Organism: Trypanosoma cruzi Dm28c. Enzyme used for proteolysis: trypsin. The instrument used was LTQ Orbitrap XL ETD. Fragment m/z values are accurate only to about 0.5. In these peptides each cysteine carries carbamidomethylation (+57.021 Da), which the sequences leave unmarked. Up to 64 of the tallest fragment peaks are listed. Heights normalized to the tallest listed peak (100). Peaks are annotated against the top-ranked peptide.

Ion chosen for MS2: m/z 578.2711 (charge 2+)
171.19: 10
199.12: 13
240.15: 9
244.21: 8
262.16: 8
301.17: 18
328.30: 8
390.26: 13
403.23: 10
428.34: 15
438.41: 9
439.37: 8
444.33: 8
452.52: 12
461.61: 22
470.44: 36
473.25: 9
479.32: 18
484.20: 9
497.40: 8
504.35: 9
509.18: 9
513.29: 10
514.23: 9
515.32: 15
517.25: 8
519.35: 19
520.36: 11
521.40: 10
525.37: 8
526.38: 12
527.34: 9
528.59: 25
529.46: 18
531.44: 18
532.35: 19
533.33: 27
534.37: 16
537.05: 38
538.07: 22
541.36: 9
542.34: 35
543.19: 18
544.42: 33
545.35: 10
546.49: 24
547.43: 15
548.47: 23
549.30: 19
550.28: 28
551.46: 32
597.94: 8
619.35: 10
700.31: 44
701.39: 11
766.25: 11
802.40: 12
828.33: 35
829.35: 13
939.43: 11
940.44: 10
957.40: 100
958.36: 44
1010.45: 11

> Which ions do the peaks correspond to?
a(2)+ 171.19, b(2)+ 199.12, y(2)-NH3+ 244.21, b(3)+ 328.30, y(3)+ 390.26, y(7)-H2O++ 470.44, y(7)++ 479.32, y(4)+ 537.05, b(5)+ 619.35, y(5)+ 700.31, y(5)+ 13C 701.39, b(6)+ 766.25, y(6)+ 828.33, y(6)+ 13C 829.35, y(7)+ 957.40, y(7)+ 13C 958.36

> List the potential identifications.
VVEQYM[Oxidation]ENK
Chance of being right: 99%
Could also be: none found

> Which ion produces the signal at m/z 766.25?
m/z 766.25 corresponds to b(6)+, i.e. the first 6 residues (VVEQYM), charge 1+.

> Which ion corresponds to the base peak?
At m/z 957.40: y(7)+, corresponding to the last 7 residues (EQYMENK), charge 1+.